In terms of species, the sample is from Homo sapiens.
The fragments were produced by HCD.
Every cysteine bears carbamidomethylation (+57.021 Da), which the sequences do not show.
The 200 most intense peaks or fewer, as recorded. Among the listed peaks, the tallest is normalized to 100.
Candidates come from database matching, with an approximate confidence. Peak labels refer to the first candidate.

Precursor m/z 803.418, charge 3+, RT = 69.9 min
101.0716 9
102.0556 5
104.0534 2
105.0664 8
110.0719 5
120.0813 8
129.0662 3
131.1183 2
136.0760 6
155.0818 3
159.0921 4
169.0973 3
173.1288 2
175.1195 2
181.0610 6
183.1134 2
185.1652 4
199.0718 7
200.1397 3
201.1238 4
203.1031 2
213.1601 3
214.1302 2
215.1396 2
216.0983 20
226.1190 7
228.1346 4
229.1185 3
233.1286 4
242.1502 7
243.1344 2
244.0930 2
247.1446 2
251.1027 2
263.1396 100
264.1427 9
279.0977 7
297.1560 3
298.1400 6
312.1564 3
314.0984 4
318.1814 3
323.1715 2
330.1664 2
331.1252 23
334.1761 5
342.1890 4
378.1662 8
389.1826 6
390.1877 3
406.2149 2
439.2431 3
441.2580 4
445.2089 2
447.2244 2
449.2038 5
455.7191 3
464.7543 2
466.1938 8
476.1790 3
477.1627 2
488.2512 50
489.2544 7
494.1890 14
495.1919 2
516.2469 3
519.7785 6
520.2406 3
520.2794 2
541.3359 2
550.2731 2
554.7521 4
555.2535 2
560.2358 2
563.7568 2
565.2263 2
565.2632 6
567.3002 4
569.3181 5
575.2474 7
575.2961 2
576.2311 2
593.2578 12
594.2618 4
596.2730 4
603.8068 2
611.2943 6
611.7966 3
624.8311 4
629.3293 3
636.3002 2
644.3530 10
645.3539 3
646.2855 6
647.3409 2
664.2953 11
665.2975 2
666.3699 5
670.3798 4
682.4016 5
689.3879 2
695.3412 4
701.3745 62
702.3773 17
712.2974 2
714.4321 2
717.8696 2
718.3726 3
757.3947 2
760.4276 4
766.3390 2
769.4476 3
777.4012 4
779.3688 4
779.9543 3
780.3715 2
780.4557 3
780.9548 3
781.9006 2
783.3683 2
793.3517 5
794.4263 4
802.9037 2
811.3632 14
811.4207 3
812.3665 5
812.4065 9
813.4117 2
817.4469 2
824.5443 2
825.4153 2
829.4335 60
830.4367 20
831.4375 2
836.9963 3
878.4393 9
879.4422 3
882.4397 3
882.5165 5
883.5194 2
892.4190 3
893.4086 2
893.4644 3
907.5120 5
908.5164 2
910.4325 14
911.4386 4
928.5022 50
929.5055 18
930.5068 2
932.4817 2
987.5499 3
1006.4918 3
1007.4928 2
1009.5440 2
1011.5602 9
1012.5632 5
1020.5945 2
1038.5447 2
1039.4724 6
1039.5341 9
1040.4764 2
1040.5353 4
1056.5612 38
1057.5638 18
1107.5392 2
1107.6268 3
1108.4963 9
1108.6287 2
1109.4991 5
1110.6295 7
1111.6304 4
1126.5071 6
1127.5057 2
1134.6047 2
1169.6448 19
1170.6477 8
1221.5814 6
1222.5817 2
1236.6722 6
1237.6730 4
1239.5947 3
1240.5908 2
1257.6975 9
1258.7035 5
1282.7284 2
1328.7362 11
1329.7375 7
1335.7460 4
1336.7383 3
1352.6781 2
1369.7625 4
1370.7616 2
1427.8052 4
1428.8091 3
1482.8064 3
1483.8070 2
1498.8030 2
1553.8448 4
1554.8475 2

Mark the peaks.
263.14: y2 +PF, 334.18: y3 +A, 488.25: y5 +PG, 644.35: y6 +R, 701.37: y7 +G, 829.43: y8 +Q, 928.50: y9 +V, 464.75: y9²⁺, 1056.56: y10 +Q, 1169.64: y11 +L, 1282.73: y12 +L, 1369.76: y13 +S, 1498.80: y14 +E, 216.10: b2 +SQ, 331.13: b3 +D, 494.19: b4 +Y, 593.26: b5 +V, 664.30: b6 +A, 811.36: b7 +F, 910.43: b8 +V, 1039.47: b9 +E, 1126.51: b10 +S, 1239.59: b11 +L, 1352.68: b12 +L, 812.41: y8-NH3, 1039.53: y10-NH3, 199.07: b2-NH3, 314.10: b3-NH3, 476.18: b4-H2O, 477.16: b4-NH3, 575.25: b5-H2O, 576.23: b5-NH3, 646.29: b6-H2O, 793.35: b7-H2O, 892.42: b8-H2O, 893.41: b8-NH3, 1108.50: b10-H2O, 1221.58: b11-H2O, 466.19: a4, 565.26: a5, 636.30: a6, 783.37: a7, 882.44: a8, 129.07: int. GA, 155.08: int. PG, 169.10: int. AP, 173.13: int. SL-CO, 183.11: int. SL-H2O, 200.14: int. QV-CO, 201.12: int. SL, 214.13: int. GR, 226.12: int. PGA, 228.13: int. QV, 229.12: int. VE, 242.15: int. LQ, 244.09: int. QD, 247.14: int. FV, 251.10: int. DY-CO, 279.10: int. DY, 312.16: int. ESL-H2O, 318.18: int. VAF, 323.17: int. PGAP, 330.17: int. ESL, 342.19: int. QGR, 378.17: int. DYV, 439.24: int. QGRP, 441.26: int. VQGR, 447.22: int. AFVE, 449.20: int. DYVA, 101.07: imm Q, 102.06: imm E, 120.08: imm F, 136.08: imm Y, 264.14: y2 M+1, 489.25: y5 M+1, 495.19: b4 M+1, 594.26: b5 M+1, 645.35: y6 M+1, 665.30: b6 M+1, 702.38: y7 M+1, 812.37: b7 M+1, 813.41: y8-NH3 M+1, 830.44: y8 M+1, 831.44: y8 M+2, 911.44: b8 M+1, 929.51: y9 M+1, 930.51: y9 M+2, 1040.48: b9 M+1, 1040.54: y10-NH3 M+1, 1057.56: y10 M+1, 1109.50: b10-H2O M+1, 1127.51: b10 M+1, 1170.65: y11 M+1, 1222.58: b11-H2O M+1, 1240.59: b11 M+1, 1370.76: y13 M+1

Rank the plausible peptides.
SQDYVAFVESLLQVQGRPGAPF (near certain, 99%)

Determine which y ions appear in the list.
y2, y3, y5, y6, y7, y8, y9, y10, y11, y12, y13 and y14.

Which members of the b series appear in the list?
b2, b3, b4, b5, b6, b7, b8, b9, b10, b11 and b12.